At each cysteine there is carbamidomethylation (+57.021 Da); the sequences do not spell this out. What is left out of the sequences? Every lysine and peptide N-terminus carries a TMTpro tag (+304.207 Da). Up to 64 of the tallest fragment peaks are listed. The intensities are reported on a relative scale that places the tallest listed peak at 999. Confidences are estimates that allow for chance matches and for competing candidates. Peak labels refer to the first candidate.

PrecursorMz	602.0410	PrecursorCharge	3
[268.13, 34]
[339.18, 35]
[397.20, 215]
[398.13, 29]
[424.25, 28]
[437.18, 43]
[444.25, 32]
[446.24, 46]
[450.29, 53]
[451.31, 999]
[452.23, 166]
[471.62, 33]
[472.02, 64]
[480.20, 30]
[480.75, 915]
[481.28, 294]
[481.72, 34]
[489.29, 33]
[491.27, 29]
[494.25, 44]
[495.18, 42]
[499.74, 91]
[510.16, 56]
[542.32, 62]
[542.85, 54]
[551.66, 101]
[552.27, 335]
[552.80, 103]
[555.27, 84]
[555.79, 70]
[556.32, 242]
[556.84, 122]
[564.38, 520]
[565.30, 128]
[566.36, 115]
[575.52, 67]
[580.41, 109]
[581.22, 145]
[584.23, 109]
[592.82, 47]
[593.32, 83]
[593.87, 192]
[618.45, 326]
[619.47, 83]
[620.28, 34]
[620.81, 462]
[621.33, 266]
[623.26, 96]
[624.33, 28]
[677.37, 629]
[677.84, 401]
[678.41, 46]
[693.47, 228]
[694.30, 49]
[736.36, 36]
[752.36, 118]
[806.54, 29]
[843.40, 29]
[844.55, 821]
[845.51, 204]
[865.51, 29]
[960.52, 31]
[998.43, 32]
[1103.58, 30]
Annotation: y1 +K 451.31; y2 +I 564.38; y3 +E 693.47; y4 +L 806.54; y6 2+ +PG 480.75; y8 2+ +PE 593.87; b3 +TVL 618.45; b5 +PE 844.55; b7 2+ +PG 499.74; b8 2+ +L 556.32; b9 2+ +E 620.81; b10 2+ +I 677.37; y1 isotope 452.23; y2 isotope 565.30; b3 isotope 619.47; y3 isotope 694.30; b5 isotope 845.51
Interpretation: TVLPEPGLEIK
Confidence: very high, 99%
Mods: only the fixed ones | Theoretical neutral mass: 1803.1003 Da | Intensity explained: 61% | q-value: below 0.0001 | Protein match: Internalin, putative (KY5_5654, A0A291QGE2) | Measured neutral mass: 1803.101 Da | Residues whose order the peaks leave open: T1-L3, P4-E5, P6-G7

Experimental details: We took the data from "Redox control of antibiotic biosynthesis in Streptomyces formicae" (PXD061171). Species of origin: Streptomyces formicae. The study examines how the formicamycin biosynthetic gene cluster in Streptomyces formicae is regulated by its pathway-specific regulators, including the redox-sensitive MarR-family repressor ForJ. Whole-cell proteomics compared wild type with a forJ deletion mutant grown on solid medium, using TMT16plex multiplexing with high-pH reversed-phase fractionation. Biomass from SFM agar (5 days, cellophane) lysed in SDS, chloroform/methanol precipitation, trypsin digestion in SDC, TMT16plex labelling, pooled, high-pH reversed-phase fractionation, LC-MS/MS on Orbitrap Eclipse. Recorded for this sample: material: whole-cell biomass; medium: SFM agar; time: 5 days growth. Cleavage enzyme: trypsin. How were the spectra acquired? On Orbitrap Eclipse, using CID. The fragment scans are low resolution (about ±0.5 m/z).